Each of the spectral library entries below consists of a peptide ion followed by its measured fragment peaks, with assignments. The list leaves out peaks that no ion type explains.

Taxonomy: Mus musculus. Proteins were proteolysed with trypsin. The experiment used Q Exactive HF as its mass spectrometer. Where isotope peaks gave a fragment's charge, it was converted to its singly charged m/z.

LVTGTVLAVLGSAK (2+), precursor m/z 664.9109
> (147.112,56) [y1]
> (185.165,799) [a2]
> (201.123,52) [y2-NH3]
> (213.160,405) [b2]
> (242.114,60) [TGT-H2O internal]
> (260.123,54) [TGT internal]
> (314.207,36) [b3]
> (353.219,32) [b4-H2O]
> (362.203,169) [y4]
> (454.266,116) [b5-H2O]
> (470.794,37) [y10-H2O^2+]
> (472.277,92) [b5]
> (475.288,205) [y5]
> (574.356,151) [y6]
> (645.393,296) [y7]
> (656.403,30) [prec-NH3^2+]
> (758.477,647) [y8]
> (857.545,221) [y9]
> (958.592,60) [y10]
> (1015.614,270) [y11]
> (1098.652,45) [y12-H2O]
> (1116.662,999) [y12]
Posterior probability: 99%

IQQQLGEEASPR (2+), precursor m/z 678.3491
> (175.119,172) [y1]
> (225.124,199) [b2-NH3]
> (242.150,630) [b2]
> (257.125,123) [QQ internal]
> (359.204,195) [y3]
> (370.207,98) [b3]
> (430.243,172) [y4]
> (548.771,310) [y10-H2O^2+]
> (745.352,999) [y7]
> (858.432,546) [y8]
> (986.493,607) [y9]
> (1097.524,176) [y10-NH3]
> (1114.548,938) [y10]
Posterior probability: 99%

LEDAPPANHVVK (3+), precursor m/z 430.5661
> (147.113,114) [y1]
> (173.129,49) [y3^2+]
> (215.139,437) [a2]
> (243.134,130) [b2]
> (246.181,51) [y2]
> (358.161,43) [b3]
> (517.251,68) [PPANH internal]
> (519.268,54) [PANHV internal]
> (616.321,73) [PPANHV internal]
> (667.390,40) [y6]
> (764.441,568) [y7]
> (861.494,999) [y8]
Posterior probability: 99%

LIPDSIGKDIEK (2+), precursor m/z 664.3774
> (147.113,40) [y1]
> (185.092,36) [PD-CO internal]
> (199.181,136) [a2]
> (201.124,25) [SI internal]
> (213.087,42) [PD internal]
> (227.176,42) [b2]
> (282.108,12) [PDS-H2O internal]
> (300.120,26) [PDS internal]
> (389.239,18) [y3]
> (445.256,10) [y8^2+]
> (689.382,65) [y6]
> (889.498,90) [y8]
> (1004.528,74) [y9]
> (1083.568,64) [y10-H2O]
> (1101.580,999) [y10]
Posterior probability: 99%